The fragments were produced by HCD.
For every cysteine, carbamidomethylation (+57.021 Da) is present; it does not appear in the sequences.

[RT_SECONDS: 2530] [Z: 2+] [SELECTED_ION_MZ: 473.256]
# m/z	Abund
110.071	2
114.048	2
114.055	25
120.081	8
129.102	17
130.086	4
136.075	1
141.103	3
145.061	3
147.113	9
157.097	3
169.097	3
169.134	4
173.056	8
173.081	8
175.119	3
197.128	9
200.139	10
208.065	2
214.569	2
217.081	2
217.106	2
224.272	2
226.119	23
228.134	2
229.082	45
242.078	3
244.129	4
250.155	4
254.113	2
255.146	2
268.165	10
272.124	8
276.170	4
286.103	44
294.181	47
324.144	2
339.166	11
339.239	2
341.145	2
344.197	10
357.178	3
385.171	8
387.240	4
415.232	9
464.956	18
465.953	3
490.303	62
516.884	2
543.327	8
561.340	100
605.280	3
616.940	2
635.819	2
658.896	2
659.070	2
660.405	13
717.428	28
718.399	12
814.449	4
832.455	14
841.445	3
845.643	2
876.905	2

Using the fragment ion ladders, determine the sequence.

The neutral mass calculated from the precursor m/z 473.256 and charge 2+ is 944.497 Da.

y series, read from the C-terminus, starting from water plus a proton (19.018):
y1 147.113: +128.095 = K
y2 294.181: +147.068 = F
y4 490.303: +196.122 = a mass that would fit P + V
y5 561.340: +71.037 = A
y6 660.405: +99.065 = V
y7 717.428: +57.023 = G
y8 832.455: +115.027 = D
From the last y ion to the intact peptide (MH+): 113.05 = A with the terminal +42.01

Here is the b series, read from the N-terminus and starting from a proton (1.007):
b1 114.055: +113.048 = A with the terminal +42.01
b2 229.082: +115.027 = D
b3 286.103: +57.021 = G
b4 385.171: +99.068 = V

These singly charged ions give only part of the sequence: (ac)-ADGVA{196.122}FK.

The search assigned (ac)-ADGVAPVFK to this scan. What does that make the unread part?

196.122 Da is PV, whose residues add up to 196.121.
The whole peptide comes to 944.497 Da, against 944.497 measured.

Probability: 99%
Annotated peaks: 147.113 y1, 294.181 y2, 490.303 y4, 561.340 y5, 660.405 y6, 717.428 y7, 832.455 y8, 114.055 b1, 229.082 b2, 286.103 b3, 385.171 b4, 129.102 y1-H2O, 130.086 y1-NH3, 276.170 y2-H2O, 814.449 y8-H2O, 357.178 a4, 141.103 int. AP-CO, 145.061 int. DG-CO, 157.097 int. GV, 169.097 int. AP, 169.134 int. PV-CO, 173.056 int. DG, 197.128 int. PV, 228.134 int. GVA, 268.165 int. VAP, 272.124 int. DGV, 344.197 int. PVF, 415.232 int. APVF, 120.081 Imm-F